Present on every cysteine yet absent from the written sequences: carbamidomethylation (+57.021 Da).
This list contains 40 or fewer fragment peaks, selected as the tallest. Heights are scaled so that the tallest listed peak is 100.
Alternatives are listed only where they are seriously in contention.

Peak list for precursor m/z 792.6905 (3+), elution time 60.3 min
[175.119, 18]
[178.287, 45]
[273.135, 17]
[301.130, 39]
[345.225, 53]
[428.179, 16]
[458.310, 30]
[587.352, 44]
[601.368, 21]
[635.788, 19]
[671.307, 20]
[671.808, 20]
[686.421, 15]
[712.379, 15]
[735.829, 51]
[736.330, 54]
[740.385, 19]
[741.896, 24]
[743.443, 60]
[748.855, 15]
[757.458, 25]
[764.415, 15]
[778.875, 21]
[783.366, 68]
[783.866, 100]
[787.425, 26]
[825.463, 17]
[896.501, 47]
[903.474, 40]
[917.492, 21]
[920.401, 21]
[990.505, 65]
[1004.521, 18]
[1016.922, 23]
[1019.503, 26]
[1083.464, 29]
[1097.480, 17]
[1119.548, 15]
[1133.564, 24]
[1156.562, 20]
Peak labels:
175.119 y1
345.225 y3
458.310 y4
587.352 y5
686.421 y6
743.443 y7
903.474 y8
990.505 y9
1133.564 y10
920.401 b8
1083.464 b9
Top hit: KVEDEDFGYCE[+14.0157]SCGVEIGIR
Match probability: 75%
Precursor neutral mass: 2375.050 Da

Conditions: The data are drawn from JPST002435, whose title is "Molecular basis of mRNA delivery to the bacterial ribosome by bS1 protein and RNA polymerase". The sample derives from Escherichia coli. Experimental condition: fraction: peptide SEC fraction 8. Digestion: trypsin. Setup: Orbitrap Fusion Lumos, HCD.